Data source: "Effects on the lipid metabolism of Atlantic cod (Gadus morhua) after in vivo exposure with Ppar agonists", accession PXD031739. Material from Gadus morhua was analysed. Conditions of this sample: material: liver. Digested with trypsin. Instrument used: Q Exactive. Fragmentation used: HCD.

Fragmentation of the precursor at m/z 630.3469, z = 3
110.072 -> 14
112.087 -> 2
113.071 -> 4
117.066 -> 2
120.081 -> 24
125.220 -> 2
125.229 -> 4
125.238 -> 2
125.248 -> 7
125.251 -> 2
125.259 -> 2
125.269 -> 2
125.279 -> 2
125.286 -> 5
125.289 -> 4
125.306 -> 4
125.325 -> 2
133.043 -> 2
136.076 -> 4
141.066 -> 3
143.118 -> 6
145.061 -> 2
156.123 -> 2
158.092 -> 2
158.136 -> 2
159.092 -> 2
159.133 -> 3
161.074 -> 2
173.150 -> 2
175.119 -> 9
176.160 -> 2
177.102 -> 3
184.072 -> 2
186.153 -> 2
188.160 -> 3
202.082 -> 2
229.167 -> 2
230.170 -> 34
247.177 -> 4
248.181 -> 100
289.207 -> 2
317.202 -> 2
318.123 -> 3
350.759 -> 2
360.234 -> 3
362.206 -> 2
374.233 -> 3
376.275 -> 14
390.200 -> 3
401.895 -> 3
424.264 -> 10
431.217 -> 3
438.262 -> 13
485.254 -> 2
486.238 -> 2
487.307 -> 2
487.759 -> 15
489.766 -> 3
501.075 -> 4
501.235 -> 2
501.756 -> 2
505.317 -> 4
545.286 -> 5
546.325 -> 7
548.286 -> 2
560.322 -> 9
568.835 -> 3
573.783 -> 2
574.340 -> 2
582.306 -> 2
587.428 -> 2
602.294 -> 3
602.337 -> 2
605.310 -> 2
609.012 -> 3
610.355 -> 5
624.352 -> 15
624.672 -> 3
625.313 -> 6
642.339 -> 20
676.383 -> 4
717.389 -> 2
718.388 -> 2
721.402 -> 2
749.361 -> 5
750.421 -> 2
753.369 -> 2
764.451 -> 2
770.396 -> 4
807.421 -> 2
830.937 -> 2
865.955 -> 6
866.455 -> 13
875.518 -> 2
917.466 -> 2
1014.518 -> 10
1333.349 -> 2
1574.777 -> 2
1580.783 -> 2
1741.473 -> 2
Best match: [TMT6plex]-C[Carbamidomethyl]K[TMT6plex]QPFQPPLC[Carbamidomethyl]R
Probability correct: 99%
Molecular formula: C78[13C]8H139N21[15N]2O20S2
Theoretical neutral mass: 1888.0217 Da
Precursor error: -1.5 ppm
Bond coverage: 9 of 10
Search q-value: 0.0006
Measured neutral mass: 1888.019 Da
Order not fixed by the main ion series: L9-C10
Identified fragments: 175.12 = y1, 545.29 = y4, 642.34 = y5, 770.40 = y6, 917.47 = y7, 1014.52 = y8, 750.42 = y10^2, 390.20 = b1, 374.23 = b2^2, 875.52 = b3, 438.26 = b3^2, 560.32 = b5^2, 624.35 = b6^2, 721.40 = b8^2, 158.09 = y1-17, 318.12 = y2-17, 625.31 = y5-17, 753.37 = y6-17, 362.21 = a1, 624.67 = precursor-17^3, 112.09 = imm(R-17), 120.08 = imm(F), 133.04 = imm(C(cam)), 230.17 = cleaved tag